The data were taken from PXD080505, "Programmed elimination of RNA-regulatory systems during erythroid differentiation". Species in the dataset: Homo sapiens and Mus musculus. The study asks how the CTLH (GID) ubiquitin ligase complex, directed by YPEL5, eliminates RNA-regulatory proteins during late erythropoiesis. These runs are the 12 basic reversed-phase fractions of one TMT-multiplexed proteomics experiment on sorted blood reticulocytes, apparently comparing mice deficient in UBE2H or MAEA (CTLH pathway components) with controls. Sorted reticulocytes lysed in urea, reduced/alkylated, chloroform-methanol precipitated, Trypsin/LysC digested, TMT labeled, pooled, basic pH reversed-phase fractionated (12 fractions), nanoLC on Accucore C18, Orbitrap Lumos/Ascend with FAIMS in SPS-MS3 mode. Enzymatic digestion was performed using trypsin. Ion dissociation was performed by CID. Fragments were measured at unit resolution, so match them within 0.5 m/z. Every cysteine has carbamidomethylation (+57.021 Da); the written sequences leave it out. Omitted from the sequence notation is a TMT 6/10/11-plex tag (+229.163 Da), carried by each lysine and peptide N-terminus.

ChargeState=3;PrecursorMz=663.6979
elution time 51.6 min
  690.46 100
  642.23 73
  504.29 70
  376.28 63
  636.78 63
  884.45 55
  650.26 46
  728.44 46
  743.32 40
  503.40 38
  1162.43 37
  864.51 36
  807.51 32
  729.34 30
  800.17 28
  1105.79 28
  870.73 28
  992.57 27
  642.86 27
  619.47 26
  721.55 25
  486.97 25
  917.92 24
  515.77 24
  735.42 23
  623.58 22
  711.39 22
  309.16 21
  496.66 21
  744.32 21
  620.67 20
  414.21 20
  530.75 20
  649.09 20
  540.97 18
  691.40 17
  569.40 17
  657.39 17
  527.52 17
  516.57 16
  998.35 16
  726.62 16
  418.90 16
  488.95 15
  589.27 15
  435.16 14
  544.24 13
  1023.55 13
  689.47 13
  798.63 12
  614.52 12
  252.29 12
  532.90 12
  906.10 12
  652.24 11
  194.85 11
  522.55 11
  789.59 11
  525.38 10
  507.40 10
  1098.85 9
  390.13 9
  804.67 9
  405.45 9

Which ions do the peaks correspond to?
  376.28 y1
  504.29 y2
  690.46 y3
  884.45 y5
  1098.85 y7
  390.13 b1
  503.40 b2
  728.44 b4
  992.57 b6
  1105.79 b7
  1162.43 b8
  650.26 b9++
  743.32 b10++
  807.51 b11++
  711.39 b4-NH3
  798.63 b11-H2O++
  496.66 y10+++ or b6++
  691.40 y3 13C

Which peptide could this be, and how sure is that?
CIPQYTIGHWQK
Certainty: probable, 85%
Other candidates: CIPQYTLGHWQK (outside chance, 15%)
I/L variants: identical fragment masses.